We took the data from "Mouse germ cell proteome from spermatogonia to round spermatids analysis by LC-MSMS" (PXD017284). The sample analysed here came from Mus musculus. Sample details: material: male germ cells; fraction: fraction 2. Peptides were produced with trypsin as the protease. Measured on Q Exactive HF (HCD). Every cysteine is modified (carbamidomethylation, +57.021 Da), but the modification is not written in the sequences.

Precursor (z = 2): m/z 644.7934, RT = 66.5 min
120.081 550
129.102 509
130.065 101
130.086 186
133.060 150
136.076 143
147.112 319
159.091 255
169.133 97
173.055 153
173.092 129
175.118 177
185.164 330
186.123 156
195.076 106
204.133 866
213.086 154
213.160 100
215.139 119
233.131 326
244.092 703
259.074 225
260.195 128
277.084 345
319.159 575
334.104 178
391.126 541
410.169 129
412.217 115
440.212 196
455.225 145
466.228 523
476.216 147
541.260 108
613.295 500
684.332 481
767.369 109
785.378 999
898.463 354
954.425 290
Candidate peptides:
1. GGEM(ox)ITAFFDGK (very high)
Mods: oxidation on M4
Molecular formula: C57H85N13O19S
Monoisotopic mass: 1287.5805 Da
Error: -6.4 ppm
Intensity explained: 76%
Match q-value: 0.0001
Taxon: Mus musculus
Peak assignments: imm. F = 120.081, y1-H2O = 129.102, y1-NH3 = 130.086, y1 = 147.112, int. DG = 173.055, int. TA = 173.092, y2-H2O = 186.123, y2 = 204.133, int. IT = 215.139, b3 = 244.092, int. EM(ox)-H2O = 259.074, int. EM(ox) = 277.084, y3 = 319.159, int. GEM(ox) = 334.104, b4 = 391.126, int. FFD = 410.169, b5-CH4SO = 440.212, y4 = 466.228, b6-CH4SO = 541.260, y5 = 613.295, y6 = 684.332, y7-H2O = 767.369, y7 = 785.378, y8 = 898.463